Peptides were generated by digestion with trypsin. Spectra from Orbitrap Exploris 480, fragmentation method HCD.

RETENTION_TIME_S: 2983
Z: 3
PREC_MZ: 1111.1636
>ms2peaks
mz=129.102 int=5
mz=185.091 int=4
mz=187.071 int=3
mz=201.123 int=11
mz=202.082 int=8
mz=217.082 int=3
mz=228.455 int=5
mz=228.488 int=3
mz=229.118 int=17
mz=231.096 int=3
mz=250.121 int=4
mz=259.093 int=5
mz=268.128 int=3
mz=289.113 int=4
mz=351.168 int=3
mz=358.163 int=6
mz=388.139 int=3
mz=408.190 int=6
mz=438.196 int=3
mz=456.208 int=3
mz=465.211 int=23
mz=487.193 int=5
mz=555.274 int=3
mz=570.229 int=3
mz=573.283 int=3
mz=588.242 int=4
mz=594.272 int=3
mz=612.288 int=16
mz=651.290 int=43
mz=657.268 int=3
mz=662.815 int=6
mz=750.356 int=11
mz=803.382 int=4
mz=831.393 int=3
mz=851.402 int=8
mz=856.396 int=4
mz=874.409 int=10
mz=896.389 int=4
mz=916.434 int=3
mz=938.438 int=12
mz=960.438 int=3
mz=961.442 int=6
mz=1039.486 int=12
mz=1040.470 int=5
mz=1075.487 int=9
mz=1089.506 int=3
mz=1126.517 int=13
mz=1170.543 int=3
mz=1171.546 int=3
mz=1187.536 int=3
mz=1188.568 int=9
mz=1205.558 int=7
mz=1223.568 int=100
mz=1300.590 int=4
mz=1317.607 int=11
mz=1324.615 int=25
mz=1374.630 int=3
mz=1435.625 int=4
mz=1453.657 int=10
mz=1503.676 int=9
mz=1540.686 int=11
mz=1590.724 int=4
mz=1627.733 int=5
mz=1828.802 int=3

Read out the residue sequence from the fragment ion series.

Charge 3+ and m/z 1111.1636 put the neutral mass of the precursor at 3330.469 Da.

y series read C-terminus first; origin at water plus a proton (19.018):
y2 250.121: +231.103 = a gap, perhaps C + K
y3 351.168: +101.047 = T
y4 408.190: +57.022 = G
y5 465.211: +57.021 = G
y6 651.290: +186.079 = W
y7 750.356: +99.066 = V
y8 851.402: +101.046 = T
y9 938.438: +87.036 = S
y10 1039.486: +101.048 = T
y11 1126.517: +87.031 = S
y12 1223.568: +97.051 = P
y13 1324.615: +101.047 = T
y14 1453.657: +129.042 = E
y15 1540.686: +87.029 = S
y16 1627.733: +87.047 = S
y18 1828.802: +201.069 = a gap, perhaps N + S
From the final y ion to the full peptide (MH+): 1502.67 = a gap of unknown composition

b ions read from the N-terminal end; the starting point is a proton (1.007):
b2 229.118: +228.111 = a gap, perhaps D + L/I, or E + V, or M + P
b3 358.163: +129.045 = E
b5 588.242: +230.079 = a gap, perhaps E + T
b7 803.382: +215.140 = a gap, perhaps K + S
b8 874.409: +71.027 = A
b9 961.442: +87.033 = S
b10 1075.487: +114.045 = N
b11 1188.568: +113.081 = L/I
b12 1317.607: +129.039 = E
b13 1374.630: +57.023 = G
b14 1503.676: +129.046 = E
b15 1590.724: +87.048 = S

The complement of y 1627.733 lies 114.03 from b 1590.724: N

What the steps support is {228.111}E{230.079}{215.140}ASNLEGESNSSETPSTSTVWGGT{231.103}; they leave the rest open. Leu and Ile weigh the same, so both are written L.

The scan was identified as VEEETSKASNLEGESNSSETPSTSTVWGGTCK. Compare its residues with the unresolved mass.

228.111 Da is VE, whose residues add up to 228.111.
230.079 Da is ET, whose residues add up to 230.090.
215.140 Da is SK, whose residues add up to 215.127.
231.103 Da is CK, whose residues add up to 231.104.
Peptide mass: 3330.468 Da (calculated).

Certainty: confident, 99%
Annotated peaks: y1-H2O = 129.102; int PS = 185.091; int EG = 187.071; a2 = 201.123; int SN = 202.082; int ES = 217.082; b2 = 229.118; int ET = 231.096; y2 = 250.121; int EE = 259.093; int SNS = 289.113; y3 = 351.168; b3 = 358.163; y4 = 408.190; y5 = 465.211; int PSTSTV = 573.283; b5 = 588.242; y12++ = 612.288; y6 = 651.290; b6-H2O = 657.268; y13++ = 662.815; y7 = 750.356; b7 = 803.382; y8 = 851.402; b8-H2O = 856.396; b8 = 874.409; b17++ = 896.389; y9 = 938.438; b9 = 961.442; y10 = 1039.486; b10 = 1075.487; y11 = 1126.517; b11-H2O = 1170.543; b11-NH3 = 1171.546; b11 = 1188.568; y12-H2O = 1205.558; y12 = 1223.568; b12-NH3 = 1300.590; b12 = 1317.607; y13 = 1324.615; b13 = 1374.630; y14 = 1453.657; b14 = 1503.676; y15 = 1540.686; b15 = 1590.724; y16 = 1627.733; y18 = 1828.802